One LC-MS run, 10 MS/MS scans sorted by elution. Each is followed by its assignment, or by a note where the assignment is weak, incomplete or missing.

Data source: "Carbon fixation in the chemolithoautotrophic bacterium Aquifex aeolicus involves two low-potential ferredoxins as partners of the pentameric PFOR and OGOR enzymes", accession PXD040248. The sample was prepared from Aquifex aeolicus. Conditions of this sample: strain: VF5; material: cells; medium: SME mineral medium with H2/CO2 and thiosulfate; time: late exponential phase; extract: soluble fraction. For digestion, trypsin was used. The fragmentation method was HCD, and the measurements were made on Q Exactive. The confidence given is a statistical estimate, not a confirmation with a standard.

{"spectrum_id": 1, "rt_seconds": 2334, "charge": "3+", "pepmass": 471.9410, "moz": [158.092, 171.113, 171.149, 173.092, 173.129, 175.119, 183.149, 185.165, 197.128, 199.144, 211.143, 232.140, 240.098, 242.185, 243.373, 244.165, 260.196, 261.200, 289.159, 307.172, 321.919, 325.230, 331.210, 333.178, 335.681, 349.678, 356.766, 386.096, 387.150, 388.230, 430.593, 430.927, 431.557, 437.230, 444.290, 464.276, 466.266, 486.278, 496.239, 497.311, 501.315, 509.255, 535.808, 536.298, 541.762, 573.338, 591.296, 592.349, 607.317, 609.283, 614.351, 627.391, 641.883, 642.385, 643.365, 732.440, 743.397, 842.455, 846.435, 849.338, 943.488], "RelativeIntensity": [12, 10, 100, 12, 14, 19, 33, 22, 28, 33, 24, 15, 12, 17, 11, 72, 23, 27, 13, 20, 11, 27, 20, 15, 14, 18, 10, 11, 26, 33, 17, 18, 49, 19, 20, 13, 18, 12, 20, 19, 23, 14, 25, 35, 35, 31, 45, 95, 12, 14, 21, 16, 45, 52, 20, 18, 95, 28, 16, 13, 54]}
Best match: KTLKPSE[Carbamidomethyl]ELVGR
Reliability: moderate
Next best: none found
Observed mass: 1412.801 Da
Fragment matches: y1-NH3 at 158.092 | y1 at 175.119 | y2 at 232.140 | b3-H2O at 325.230 | y3 at 331.210 | y4 at 444.290 | precursor-NH3+++ at 466.266 | y9++ at 536.298 | y5 at 573.338 | y11++ at 643.365 | y7 at 846.435 | y8 at 943.488

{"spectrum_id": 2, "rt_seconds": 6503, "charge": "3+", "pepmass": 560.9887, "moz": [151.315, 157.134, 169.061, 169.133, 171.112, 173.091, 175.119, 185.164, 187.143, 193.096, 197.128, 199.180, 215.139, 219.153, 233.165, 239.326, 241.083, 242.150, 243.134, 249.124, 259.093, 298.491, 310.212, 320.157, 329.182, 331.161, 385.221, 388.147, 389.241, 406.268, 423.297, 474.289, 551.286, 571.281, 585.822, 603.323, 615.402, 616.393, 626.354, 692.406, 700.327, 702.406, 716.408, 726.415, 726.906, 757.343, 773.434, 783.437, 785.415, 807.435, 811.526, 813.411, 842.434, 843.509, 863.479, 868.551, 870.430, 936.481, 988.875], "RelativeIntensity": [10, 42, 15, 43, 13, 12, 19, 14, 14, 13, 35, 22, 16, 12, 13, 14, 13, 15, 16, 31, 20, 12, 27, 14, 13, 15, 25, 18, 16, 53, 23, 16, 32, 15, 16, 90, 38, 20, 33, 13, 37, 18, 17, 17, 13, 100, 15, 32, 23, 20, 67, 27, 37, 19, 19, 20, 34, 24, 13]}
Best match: RVEE[Carbamidomethyl]EGLPVIILEK
Reliability: low
Next best: [Carbamidomethyl]-RVEEEGLPVIILEK - very low; RVE[Carbamidomethyl]EEGLPVIILEK - very low
The site of the modification is ambiguous.
Observed mass: 1679.944 Da
Fragment matches, assuming the first: LPV internal at 310.212 | b3 at 385.221 | y3 at 389.241 | y7++ at 406.268 | LPVI internal at 423.297 | b4 at 571.281 | y5 at 615.402 | b5 at 700.327 | b6 at 757.343 | y7 at 811.526 | a7 at 842.434 | b7 at 870.430

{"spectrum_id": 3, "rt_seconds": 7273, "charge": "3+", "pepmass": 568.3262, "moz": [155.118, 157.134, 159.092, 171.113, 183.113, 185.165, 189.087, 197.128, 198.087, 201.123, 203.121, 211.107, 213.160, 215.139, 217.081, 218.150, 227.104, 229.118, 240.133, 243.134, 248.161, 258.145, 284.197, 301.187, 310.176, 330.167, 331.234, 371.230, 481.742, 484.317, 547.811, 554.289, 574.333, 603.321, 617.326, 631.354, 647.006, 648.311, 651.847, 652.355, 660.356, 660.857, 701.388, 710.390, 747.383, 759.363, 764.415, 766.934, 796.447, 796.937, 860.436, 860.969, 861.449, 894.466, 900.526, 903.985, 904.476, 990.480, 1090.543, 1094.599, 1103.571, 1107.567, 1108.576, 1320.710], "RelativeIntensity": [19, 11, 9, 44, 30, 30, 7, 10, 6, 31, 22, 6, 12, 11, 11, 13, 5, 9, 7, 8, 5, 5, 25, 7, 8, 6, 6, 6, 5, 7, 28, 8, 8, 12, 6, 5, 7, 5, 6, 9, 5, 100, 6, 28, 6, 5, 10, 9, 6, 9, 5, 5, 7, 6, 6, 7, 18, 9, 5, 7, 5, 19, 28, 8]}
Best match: AVIVPEH[Carbamidomethyl]NIVGWLAK
Reliability: moderate
Next best: none found
Observed mass: 1701.957 Da
Fragment matches: imm. W at 159.092 | b2 at 171.113 | VI-CO internal at 185.165 | VP internal at 197.128 | y2-NH3 at 201.123 | VI internal at 213.160 | y2 at 218.150 | PE internal at 227.104 | b3 at 284.197 | y3 at 331.234 | y9++ at 547.811 | y5 at 574.333 | y10-H2O++ at 603.321 | PEH[Carbamidomethyl]NI internal at 648.311 | y11-H2O++ at 651.847 | y11++ at 660.857 | y12-H2O++ at 701.388 | y12++ at 710.390 | PEH[Carbamidomethyl]NIV internal at 747.383 | y13++ at 766.934 | y8 at 900.526 | y11 at 1320.710

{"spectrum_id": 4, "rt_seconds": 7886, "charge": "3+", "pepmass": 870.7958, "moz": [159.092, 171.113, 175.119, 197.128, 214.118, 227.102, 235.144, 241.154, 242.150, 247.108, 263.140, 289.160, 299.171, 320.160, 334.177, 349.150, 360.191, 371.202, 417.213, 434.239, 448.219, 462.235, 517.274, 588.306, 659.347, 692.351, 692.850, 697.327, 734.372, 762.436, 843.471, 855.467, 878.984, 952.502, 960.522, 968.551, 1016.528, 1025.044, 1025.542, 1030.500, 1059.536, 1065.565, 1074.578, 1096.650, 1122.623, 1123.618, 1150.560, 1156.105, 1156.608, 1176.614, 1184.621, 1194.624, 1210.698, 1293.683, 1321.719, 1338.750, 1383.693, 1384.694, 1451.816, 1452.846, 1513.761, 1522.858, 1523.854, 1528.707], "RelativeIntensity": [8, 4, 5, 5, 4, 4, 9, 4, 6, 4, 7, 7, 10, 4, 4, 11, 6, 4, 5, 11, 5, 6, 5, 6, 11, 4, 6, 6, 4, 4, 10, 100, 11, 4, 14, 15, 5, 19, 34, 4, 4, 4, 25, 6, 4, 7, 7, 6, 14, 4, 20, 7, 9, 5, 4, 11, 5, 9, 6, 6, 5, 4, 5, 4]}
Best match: GAIGYVEYAYAIQNKIPVAAVENR isolated at M+1
Reliability: very high
Next best: none found
Cleavages seen: 19 of 23
Protein: Phosphate-binding protein (pstS, O67815)
Position in protein: 210-233
Observed mass: 2609.366 Da (M+1 peak)
Fragment matches: IG internal at 171.113 | y1 at 175.119 | PV internal at 197.128 | YV-CO internal at 235.144 | b3 at 242.150 | YV internal at 263.140 | y2 at 289.160 | b4 at 299.171 | GYV internal at 320.160 | IGY internal at 334.177 | y7-NH3++ at 371.202 | a5 at 434.239 | b5 at 462.235 | y4 at 517.274 | y5 at 588.306 | y6 at 659.347 | y15++ at 843.471 | y8 at 855.467 | y16++ at 878.984 | y17++ at 960.522 | y9 at 968.551 | y18-NH3++ at 1016.528 | y18++ at 1025.044 | y18++ 13C at 1025.542 | y19-H2O++ at 1065.565 | y19++ at 1074.578 | y10 at 1096.650 | y20++ at 1156.105 | y20++ 13C at 1156.608 | y21++ at 1184.621 | y11 at 1210.698 | y12-NH3 at 1321.719 | y12 at 1338.750 | y13 at 1451.816 | y14 at 1522.858 | y14 13C at 1523.854

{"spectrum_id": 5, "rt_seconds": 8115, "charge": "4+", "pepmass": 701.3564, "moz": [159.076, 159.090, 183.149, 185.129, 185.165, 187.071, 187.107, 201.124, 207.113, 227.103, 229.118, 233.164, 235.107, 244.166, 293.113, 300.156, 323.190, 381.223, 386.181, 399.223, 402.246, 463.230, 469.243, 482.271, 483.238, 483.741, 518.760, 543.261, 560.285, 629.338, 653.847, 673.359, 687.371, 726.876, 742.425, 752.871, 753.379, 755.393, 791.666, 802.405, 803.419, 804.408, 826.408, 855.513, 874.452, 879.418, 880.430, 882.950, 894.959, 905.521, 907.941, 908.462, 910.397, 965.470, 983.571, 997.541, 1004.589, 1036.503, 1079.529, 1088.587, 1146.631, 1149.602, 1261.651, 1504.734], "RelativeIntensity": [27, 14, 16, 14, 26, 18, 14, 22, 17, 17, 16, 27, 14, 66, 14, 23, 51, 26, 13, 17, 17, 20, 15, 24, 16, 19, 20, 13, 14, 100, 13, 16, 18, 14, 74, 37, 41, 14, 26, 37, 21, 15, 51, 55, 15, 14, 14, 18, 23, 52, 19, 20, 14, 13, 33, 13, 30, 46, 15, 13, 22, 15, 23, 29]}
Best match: YGKNPIEYALFGGEDYQLLFTHPK isolated at M+2
Reliability: very high
Next best: none found
Cleavages seen: 17 of 23
Protein: Thiamine-monophosphate kinase (thiL, O67883)
Position in protein: 247-270
Observed mass: 2801.396 Da (M+2 peak)
Fragment matches: GE-CO internal at 159.076 | AL internal at 185.129 | GE internal at 187.071 | YA-CO internal at 207.113 | YA internal at 235.107 | y2 at 244.166 | EY internal at 293.113 | y3 at 381.223 | FTH internal at 386.181 | b4 at 463.230 | y4 at 482.271 | b8++ at 483.238 | b8++ 13C at 483.741 | b9++ at 518.760 | b5-NH3 at 543.261 | b5 at 560.285 | y5 at 629.338 | b6 at 673.359 | PIEYAL internal at 687.371 | y6 at 742.425 | y13++ at 752.871 | y13++ 13C at 753.379 | b7 at 802.405 | y14++ at 826.408 | y7 at 855.513 | y15-NH3++ at 874.452 | y15++ at 882.950 | b8 at 965.470 | y8 at 983.571 | b9 at 1036.503 | y9 at 1146.631 | b10 at 1149.602 | y10 at 1261.651 | y13 at 1504.734

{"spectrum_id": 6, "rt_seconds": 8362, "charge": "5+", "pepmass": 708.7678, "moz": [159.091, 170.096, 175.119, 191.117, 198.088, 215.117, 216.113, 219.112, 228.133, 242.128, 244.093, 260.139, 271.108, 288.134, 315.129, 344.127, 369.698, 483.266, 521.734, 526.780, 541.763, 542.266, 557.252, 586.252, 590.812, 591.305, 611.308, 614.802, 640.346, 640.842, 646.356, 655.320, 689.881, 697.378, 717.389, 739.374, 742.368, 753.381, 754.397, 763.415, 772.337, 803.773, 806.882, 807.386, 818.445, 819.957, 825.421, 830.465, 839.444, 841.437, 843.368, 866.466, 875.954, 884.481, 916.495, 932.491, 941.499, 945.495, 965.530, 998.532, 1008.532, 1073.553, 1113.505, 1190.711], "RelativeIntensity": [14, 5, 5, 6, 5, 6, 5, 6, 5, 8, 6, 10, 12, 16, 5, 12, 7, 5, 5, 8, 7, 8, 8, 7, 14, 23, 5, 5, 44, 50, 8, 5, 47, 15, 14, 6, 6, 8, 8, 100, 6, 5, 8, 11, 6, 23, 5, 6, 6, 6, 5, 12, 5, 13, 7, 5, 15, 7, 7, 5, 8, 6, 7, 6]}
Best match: WTPMDIEWAKDGILNELFVVQARPETVHSR isolated at M+2
Reliability: high
Next best: none found
Cleavages seen: 11 of 29
Protein: Phosphoenolpyruvate synthase (ppsA, O67899)
Position in protein: 319-348
Observed mass: 3538.803 Da (M+2 peak)
Fragment matches: imm. W at 159.091 | y1 at 175.119 | LN internal at 228.133 | NE internal at 244.093 | a2 at 260.139 | b2 at 288.134 | PMD internal at 344.127 | y9++ at 526.780 | PMDIE internal at 586.252 | y10++ at 590.812 | y11++ at 640.346 | y11++ 13C at 640.842 | y12++ at 689.881 | y13++ at 763.415 | PMDIEW internal at 772.337 | y14++ at 819.957 | y7 at 825.421 | y15++ at 884.481 | y16-H2O++ at 932.491 | y16++ at 941.499

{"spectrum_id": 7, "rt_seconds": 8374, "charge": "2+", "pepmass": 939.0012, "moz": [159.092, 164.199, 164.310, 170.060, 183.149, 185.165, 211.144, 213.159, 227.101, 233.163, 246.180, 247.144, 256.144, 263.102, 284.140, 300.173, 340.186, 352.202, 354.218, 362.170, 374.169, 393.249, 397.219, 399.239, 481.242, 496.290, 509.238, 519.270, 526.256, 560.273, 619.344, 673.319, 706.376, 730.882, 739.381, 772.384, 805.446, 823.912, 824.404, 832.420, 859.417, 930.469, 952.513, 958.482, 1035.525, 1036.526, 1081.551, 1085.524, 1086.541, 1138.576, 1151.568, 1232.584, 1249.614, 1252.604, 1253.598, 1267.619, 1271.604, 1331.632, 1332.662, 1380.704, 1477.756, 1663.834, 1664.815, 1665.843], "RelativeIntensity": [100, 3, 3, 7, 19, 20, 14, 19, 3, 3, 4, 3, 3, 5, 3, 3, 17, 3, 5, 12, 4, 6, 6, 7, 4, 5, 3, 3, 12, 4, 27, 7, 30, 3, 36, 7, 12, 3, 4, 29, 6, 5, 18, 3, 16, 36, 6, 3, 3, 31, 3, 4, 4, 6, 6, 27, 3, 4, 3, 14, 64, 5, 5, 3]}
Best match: VIWPLEGEFVSPEFVK isolated at M+1
Reliability: very high
Next best: none found
Cleavages seen: 12 of 15
Protein: 5-methylthioadenosine/S-adenosylhomocysteine deaminase (mtaD, O66851)
Position in protein: 83-98
Observed mass: 1875.988 Da (M+1 peak)
Fragment matches: imm. W at 159.092 | PL-CO internal at 183.149 | a2 at 185.165 | PL internal at 211.144 | b2 at 213.159 | PE internal at 227.101 | y2 at 246.180 | FV internal at 247.144 | WP-CO internal at 256.144 | WP internal at 284.140 | IW internal at 300.173 | PLE internal at 340.186 | PEF internal at 374.169 | y3 at 393.249 | b3 at 399.239 | b4 at 496.290 | y5 at 619.344 | PLEGEF internal at 673.319 | y6 at 706.376 | y13++ at 739.381 | y7 at 805.446 | y14-NH3++ at 823.912 | y14++ at 832.420 | y8 at 952.513 | y9 at 1081.551 | y10 at 1138.576 | y11-H2O at 1249.614 | y11 at 1267.619 | y12 at 1380.704 | y13 at 1477.756 | y14 at 1663.834

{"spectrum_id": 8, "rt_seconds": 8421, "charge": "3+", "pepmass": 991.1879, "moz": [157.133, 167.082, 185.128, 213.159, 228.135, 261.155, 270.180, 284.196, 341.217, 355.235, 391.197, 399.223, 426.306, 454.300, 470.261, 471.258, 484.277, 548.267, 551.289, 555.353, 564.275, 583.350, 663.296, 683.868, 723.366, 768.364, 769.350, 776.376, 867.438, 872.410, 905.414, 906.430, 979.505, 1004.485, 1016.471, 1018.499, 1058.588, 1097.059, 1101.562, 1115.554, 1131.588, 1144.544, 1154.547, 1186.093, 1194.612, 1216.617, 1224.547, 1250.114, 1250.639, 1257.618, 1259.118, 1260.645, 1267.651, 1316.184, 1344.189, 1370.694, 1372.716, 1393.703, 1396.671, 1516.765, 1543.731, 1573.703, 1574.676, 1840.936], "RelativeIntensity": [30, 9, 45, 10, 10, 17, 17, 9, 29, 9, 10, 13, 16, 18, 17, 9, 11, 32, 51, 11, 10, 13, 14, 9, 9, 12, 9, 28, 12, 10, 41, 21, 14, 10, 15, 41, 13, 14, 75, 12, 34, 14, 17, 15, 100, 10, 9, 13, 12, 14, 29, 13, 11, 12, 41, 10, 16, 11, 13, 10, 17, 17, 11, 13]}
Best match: ALVGLEPYNQREIDQILIELDGTENK isolated at M+1
Reliability: very high
Next best: none found
Cleavages seen: 14 of 25
Protein: Enolase (eno, O66778)
Position in protein: 78-103
Observed mass: 2970.542 Da (M+1 peak)
Fragment matches: a2 at 157.133 | b2 at 185.128 | LV internal at 213.159 | y2 at 261.155 | LVG internal at 270.180 | b3 at 284.196 | b4 at 341.217 | QIL internal at 355.235 | VGLE internal at 399.223 | a5 at 426.306 | b5 at 454.300 | IDQI internal at 470.261 | y5 at 548.267 | b6 at 583.350 | y6 at 663.296 | y7 at 776.376 | y8 at 905.414 | y9 at 1018.499 | y10 at 1131.588 | y20-NH3++ at 1186.093 | y20++ at 1194.612 | y21-H2O++ at 1250.114 | y21++ at 1259.118 | y23++ at 1344.189 | b12 at 1370.694 | y12 at 1372.716 | y24++ at 1393.703

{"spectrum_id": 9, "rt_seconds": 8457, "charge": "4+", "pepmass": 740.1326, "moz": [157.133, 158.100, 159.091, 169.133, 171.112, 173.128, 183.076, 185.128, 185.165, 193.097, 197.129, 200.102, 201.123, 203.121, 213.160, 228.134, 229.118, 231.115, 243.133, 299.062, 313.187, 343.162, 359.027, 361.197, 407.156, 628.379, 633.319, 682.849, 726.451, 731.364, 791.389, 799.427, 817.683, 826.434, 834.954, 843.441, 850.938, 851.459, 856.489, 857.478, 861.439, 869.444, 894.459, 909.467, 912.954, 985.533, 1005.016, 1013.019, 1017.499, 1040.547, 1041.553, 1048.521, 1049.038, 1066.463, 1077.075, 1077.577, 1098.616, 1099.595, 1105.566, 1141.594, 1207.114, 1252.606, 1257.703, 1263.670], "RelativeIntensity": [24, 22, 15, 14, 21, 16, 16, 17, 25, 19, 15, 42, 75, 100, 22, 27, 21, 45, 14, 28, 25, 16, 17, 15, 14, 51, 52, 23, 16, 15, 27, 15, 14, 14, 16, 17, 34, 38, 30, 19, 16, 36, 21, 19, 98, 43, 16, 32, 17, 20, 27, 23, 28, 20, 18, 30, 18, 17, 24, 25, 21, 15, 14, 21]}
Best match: DLNYEILASLSGVDLTFEKEEEWKK isolated at M+1
Reliability: moderate
Next best: none found
Observed mass: 2956.501 Da (M+1 peak)
Fragment matches: imm. W at 159.091 | a2 at 201.123 | b2 at 229.118 | b3 at 343.162 | NYE internal at 407.156 | y23++++ at 682.849 | y12++ at 791.389 | b7-H2O at 843.441 | b7 at 861.439 | y14++ at 869.444 | y15++ at 912.954 | y17++ at 1013.019 | y18++ at 1048.521 | y8 at 1105.566 | y9 at 1252.606

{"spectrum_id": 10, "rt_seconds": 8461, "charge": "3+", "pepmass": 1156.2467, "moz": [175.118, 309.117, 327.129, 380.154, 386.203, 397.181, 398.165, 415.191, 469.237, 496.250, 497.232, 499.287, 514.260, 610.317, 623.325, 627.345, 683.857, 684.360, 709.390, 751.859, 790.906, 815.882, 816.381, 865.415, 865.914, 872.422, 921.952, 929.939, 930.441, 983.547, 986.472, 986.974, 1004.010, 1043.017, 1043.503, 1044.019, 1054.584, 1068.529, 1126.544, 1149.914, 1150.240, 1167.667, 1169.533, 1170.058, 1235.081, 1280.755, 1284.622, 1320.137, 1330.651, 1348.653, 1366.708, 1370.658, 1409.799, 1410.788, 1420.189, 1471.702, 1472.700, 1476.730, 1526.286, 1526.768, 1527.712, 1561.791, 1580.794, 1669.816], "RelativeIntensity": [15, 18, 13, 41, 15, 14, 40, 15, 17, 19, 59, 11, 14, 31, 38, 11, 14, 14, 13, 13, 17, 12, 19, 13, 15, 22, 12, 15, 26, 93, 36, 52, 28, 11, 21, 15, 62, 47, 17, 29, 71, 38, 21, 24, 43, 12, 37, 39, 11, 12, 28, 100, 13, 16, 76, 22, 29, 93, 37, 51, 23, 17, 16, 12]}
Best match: QGGTAVLVTAVMSDEPITDVDFTPLAVDYRER isolated at M+1
Reliability: very high
Next best: none found
Cleavages seen: 15 of 31
Protein: Polyribonucleotide nucleotidyltransferase (pnp, O66593)
Position in protein: 35-66
Observed mass: 3465.718 Da (M+1 peak)
Fragment matches: y1 at 175.118 | b4-NH3 at 327.129 | b5-H2O at 397.181 | b5-NH3 at 398.165 | b5 at 415.191 | b6-H2O at 496.250 | b6-NH3 at 497.232 | b6 at 514.260 | y10++ at 610.317 | y4 at 623.325 | b7 at 627.345 | y11++ at 683.857 | y11++ 13C at 684.360 | b8-NH3 at 709.390 | y13++ at 790.906 | y17++ at 1004.010 | y18++ at 1068.529 | precursor-H2O+++ at 1149.914 | precursor-NH3+++ at 1150.240 | y21++ at 1235.081 | y22++ at 1284.622 | y23++ at 1320.137 | b14 at 1330.651 | y11 at 1366.708 | y24++ at 1370.658 | y25++ at 1420.189 | y26++ at 1476.730 | y28++ at 1561.791 | y13 at 1580.794